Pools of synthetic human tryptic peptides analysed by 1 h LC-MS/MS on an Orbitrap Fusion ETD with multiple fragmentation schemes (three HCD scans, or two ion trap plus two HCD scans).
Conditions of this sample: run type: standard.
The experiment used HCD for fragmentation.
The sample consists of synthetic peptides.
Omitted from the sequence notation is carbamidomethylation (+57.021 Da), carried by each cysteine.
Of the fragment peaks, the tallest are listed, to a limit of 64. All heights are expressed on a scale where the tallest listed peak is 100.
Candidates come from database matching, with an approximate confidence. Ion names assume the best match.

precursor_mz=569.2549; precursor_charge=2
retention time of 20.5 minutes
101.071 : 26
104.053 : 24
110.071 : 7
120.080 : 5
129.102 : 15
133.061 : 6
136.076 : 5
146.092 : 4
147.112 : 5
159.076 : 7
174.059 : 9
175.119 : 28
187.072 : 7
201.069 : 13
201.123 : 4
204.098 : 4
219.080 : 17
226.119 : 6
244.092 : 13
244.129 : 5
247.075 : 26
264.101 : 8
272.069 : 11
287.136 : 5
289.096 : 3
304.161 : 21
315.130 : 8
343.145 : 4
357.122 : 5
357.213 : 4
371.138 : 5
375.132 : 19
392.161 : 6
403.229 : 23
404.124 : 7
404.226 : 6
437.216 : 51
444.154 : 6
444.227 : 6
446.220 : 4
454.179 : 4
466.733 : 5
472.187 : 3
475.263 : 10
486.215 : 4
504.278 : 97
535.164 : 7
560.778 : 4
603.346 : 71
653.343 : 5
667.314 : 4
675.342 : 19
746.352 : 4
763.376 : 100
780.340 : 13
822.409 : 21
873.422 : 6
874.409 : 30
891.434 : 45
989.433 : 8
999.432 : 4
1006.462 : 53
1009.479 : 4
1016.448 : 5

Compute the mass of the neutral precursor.
Taking the proton mass 1.00728 off the m/z and then multiplying by 2 gives 1136.495 Da.

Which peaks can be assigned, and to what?
175.119 y1 +R; 304.161 y2 +E; 403.229 y3 +V; 504.278 y4 +T; 603.346 y5 +V; 763.376 y6 +C; 891.434 y7 +Q; 446.220 y7^2+; 1006.462 y8 +D; 247.075 b2 +MD; 375.132 b3 +Q; 535.164 b4 +C; 287.136 y2-17; 244.129 y4-17^2+; 746.352 y6-17; 873.422 y7-18; 874.409 y7-17; 437.216 y7-18^2+; 989.433 y8-17; 357.122 b3-18; 219.080 a2; 201.123 VT internal; 244.092 DQ internal; 289.096 QC internal; 404.124 DQC internal; 101.071 immonium Q; 104.053 immonium M

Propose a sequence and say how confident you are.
{"MDQCVTVER": "99%"}